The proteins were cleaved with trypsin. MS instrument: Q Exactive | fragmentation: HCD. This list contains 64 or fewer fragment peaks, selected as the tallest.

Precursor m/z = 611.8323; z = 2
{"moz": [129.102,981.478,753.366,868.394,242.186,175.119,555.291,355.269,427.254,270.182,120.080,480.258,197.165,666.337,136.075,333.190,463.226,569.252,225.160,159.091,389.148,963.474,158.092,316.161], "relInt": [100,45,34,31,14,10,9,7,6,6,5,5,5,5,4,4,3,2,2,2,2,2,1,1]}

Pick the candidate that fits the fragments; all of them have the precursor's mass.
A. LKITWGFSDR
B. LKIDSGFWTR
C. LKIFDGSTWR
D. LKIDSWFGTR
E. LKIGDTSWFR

Answer D: LKIDSWFGTR. Match counts for b and y ions: 6 for A, 8 for B, 6 for C, 10 for D and 6 for E.

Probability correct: 0.99
Peak annotations: 120.080: Imm-F, 158.092: y1-17, 159.091: Imm-W, 175.119: y1, 225.160: b2-17, 242.186: b2, 316.161: y3-17, 333.190: y3, 355.269: b3, 389.148: internal DSW, 463.226: y4-17, 480.258: y4, 555.291: y9^2, 666.337: y5, 753.366: y6, 868.394: y7, 963.474: y8-18, 981.478: y8